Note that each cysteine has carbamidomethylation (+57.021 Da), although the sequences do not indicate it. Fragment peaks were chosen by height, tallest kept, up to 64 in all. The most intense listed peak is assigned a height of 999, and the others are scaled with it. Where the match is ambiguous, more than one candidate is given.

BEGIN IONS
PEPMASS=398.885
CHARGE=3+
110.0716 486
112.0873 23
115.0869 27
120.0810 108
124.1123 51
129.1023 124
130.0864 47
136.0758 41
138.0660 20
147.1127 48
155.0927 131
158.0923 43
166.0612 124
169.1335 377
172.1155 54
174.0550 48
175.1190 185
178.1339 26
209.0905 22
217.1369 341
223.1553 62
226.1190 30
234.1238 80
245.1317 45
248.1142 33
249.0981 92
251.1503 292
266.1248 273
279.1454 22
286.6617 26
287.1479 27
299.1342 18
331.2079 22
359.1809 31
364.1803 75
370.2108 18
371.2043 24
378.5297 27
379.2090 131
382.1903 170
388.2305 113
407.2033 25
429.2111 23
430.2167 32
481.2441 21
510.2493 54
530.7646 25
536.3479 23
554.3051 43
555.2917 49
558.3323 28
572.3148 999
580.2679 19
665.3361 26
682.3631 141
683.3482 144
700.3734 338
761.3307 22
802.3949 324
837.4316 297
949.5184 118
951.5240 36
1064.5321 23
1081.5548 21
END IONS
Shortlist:
1. IMIHQPSGGVR (99%)
PTMs: none
Molecular formula: C51H87N17O14S
Calculated monoisotopic mass: 1193.6339 Da
Intensity explained: 65%
Measured neutral mass: 1193.633 Da
Marked peaks: 110.0716 imm(H) | 112.0873 imm(R-NH3) | 158.0923 y1-NH3 | 175.1190 y1 | 217.1369 a2 | 223.1553 internal IH-CO | 226.1190 internal QP | 245.1317 b2 | 251.1503 internal IH | 266.1248 internal HQ | 286.6617 y6++ | 299.1342 internal PSGG | 331.2079 y3 | 371.2043 y4-NH3 | 379.2090 internal IHQ | 382.1903 internal MIH | 388.2305 y4 | 510.2493 internal MIHQ | 554.3051 y6-H2O | 555.2917 y6-NH3 | 572.3148 y6 | 682.3631 y7-H2O | 683.3482 y7-NH3 | 700.3734 y7 | 837.4316 y8 | 1064.5321 y10-NH3 | 1081.5548 y10

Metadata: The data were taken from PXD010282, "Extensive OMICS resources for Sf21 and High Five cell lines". The study's record names Spodoptera frugiperda and Trichoplusia ni. Experimental condition: strain: Sf21; material: cells; extract: tryptic peptides, high pH reversed-phase prefractionated; method: MaxQuant Andromeda peak list, HCD FTMS. The digesting enzyme was trypsin. Fragment peaks have been charge-reduced to 1+ wherever their charge could be determined.